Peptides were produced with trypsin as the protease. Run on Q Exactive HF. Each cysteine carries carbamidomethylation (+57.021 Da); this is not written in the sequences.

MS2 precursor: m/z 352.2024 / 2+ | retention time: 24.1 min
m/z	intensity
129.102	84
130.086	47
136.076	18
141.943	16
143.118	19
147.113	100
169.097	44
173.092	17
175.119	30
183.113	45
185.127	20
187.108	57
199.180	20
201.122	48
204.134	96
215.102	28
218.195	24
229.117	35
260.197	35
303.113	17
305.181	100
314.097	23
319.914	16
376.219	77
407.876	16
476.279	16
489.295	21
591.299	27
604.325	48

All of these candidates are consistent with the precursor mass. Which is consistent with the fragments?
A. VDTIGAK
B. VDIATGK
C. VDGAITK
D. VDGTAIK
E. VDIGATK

VDIATGK, listed as B. b and y ions matched: 4 for A, 7 for B, 4 for C, 5 for D and 5 for E.

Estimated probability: 99%
Ions assigned:
147.113 y1
204.134 y2
305.181 y3
376.219 y4
489.295 y5
604.325 y6
215.102 b2
129.102 y1-H2O
130.086 y1-NH3
187.108 a2
173.092 internal AT
185.127 internal IA
201.122 internal DI-CO
229.117 internal DI